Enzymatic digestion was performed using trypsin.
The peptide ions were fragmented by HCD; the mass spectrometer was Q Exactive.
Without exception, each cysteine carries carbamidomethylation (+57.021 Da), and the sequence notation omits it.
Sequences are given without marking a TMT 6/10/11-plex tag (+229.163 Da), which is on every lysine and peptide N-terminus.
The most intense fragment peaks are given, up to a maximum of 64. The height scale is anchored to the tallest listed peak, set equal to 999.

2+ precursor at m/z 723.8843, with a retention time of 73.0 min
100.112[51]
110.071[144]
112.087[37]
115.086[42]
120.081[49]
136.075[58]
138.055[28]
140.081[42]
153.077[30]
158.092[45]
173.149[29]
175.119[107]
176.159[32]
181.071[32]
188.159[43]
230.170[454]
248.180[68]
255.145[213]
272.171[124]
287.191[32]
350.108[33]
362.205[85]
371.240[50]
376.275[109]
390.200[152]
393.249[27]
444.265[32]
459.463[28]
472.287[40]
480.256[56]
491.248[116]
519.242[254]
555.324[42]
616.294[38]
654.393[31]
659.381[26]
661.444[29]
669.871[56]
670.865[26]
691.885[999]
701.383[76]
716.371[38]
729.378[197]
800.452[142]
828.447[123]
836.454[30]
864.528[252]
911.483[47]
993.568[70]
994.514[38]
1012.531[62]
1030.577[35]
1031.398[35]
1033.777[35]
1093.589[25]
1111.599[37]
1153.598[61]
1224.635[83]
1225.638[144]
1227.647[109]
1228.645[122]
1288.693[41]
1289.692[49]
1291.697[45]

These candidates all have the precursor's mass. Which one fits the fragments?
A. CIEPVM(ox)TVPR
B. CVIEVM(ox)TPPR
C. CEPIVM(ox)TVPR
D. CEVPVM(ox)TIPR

Answer: C

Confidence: confident
Fragment assignments: 112.09 is immonium R-NH3; 158.09 is y1-NH3; 175.12 is y1; 230.17 is cleaved tag; 255.15 is y2-NH3; 272.17 is y2; 362.21 is a1; 371.24 is y3; 390.20 is b1; 472.29 is y4; 491.25 is a2; 519.24 is b2; 555.32 is y5-CH4SO; 616.29 is b3; 654.39 is y6-CH4SO; 691.89 is precursor-CH4SO^2; 701.38 is a4; 729.38 is b4; 800.45 is a5; 828.45 is b5; 864.53 is y8-CH4SO; 911.48 is b6-CH4SO; 993.57 is y9-CH4SO; 1012.53 is b7-CH4SO; 1111.60 is b8-CH4SO